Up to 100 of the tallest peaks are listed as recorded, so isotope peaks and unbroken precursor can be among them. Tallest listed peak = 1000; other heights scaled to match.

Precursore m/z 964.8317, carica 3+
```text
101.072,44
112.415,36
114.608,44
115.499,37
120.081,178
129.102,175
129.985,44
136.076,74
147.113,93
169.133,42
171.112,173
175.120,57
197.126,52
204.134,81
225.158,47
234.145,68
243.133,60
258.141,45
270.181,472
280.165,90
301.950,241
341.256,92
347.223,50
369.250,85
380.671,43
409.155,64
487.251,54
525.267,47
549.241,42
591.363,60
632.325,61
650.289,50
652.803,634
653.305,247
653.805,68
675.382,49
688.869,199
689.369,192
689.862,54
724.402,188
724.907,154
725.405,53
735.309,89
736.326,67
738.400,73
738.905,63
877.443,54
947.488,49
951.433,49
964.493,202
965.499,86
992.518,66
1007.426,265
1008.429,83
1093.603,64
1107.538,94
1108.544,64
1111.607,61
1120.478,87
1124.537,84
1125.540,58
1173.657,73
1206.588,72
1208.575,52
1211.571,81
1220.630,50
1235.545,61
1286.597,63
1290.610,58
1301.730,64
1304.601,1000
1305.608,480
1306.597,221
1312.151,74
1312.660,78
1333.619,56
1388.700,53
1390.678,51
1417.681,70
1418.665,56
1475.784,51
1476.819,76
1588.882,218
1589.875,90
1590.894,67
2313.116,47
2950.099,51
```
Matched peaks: 101.072 imm(Q), 129.102 y1-H2O, 147.113 y1, 171.112 b2, 204.134 y2, 270.181 b3, 341.256 a4, 369.250 b4, 549.241 y5, 652.803 y13^2, 653.305 y13^2 13C, 653.805 y13^2 13C2, 688.869 b12^2, 689.369 b12^2 13C, 735.309 y7, 738.400 b13^2, 738.905 b13^2 13C, 1007.426 y10, 1008.429 y10 13C, 1093.603 b10-H2O, 1111.607 b10, 1286.597 y13-H2O, 1304.601 y13, 1305.608 y13 13C, 1312.151 y24^2, 1312.660 y24^2 13C, 1417.681 y14, 1475.784 b13, 1588.882 b14, 1589.875 b14 13C
Best hit: IGVVDSQWIIHQVIPSLGSQGESEEGK
How sure: 90%
Mods: none; Formula: C127H202N34O43; Theoretical neutral mass: 2891.4665 Da; Matched intensity: 56%; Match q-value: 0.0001; Precursor neutral mass: 2891.473 Da; Stretches of unproven order: I1-G2, D5-I10, H11-Q12, P15-L17, G18-Q20, G21-E22, S23-E25

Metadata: The origin of the sample is Arabidopsis thaliana. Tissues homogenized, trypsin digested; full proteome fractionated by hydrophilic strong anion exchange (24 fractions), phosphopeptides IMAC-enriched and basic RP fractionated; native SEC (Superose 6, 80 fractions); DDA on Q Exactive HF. Sample details: strain: Columbia-0; genotype: wild type. Peptides were produced with trypsin as the protease. Spectra were recorded on Q Exactive HF using HCD fragmentation.